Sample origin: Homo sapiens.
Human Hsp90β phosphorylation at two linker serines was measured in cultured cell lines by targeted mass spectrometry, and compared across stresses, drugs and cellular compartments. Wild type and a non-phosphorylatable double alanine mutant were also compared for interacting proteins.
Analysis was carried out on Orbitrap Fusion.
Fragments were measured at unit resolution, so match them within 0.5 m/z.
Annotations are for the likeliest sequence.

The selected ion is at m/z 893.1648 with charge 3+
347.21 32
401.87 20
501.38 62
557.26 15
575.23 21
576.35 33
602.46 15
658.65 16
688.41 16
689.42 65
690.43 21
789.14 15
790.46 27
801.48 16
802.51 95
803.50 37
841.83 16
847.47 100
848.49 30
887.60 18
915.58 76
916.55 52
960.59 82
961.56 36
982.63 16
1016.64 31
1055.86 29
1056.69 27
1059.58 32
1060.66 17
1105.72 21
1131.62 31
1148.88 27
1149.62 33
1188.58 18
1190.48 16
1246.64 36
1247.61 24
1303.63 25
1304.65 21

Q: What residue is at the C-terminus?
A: Lysine, K.

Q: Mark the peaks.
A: b(7)++ = 401.87; y(4) = 501.38; b(5) = 576.35; y(5) = 602.46; b(6) = 689.42; b(6) 13C = 690.43; y(7) = 790.46; b(7) = 802.51; b(7) 13C = 803.50; b(23)+++ = 841.83; y(8) = 847.47; y(8) 13C = 848.49; b(8) = 915.58; b(8) 13C = 916.55; y(9) = 960.59; y(9) 13C = 961.56; b(9) = 1016.64; y(10) = 1059.58; y(10) 13C = 1060.66; b(10) = 1131.62; y(11) = 1188.58; b(11) = 1246.64; b(11) 13C = 1247.61; y(12) = 1303.63; y(12) 13C = 1304.65

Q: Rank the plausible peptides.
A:
1. R[Label:13C(6)15N(4)]PNVVLLLTDDQDEVLGGMTPLK[Label:13C(6)15N(2)]K[Label:13C(6)15N(2)] (almost certain, 99%)

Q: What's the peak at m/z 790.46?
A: The peak at m/z 790.46 is y(7): the last 7 residues (GMTPLKK), charge 1+.

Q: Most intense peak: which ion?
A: The annotation at m/z 847.47 is y(8), which stands for the last 8 residues (GGMTPLKK), charge 1+.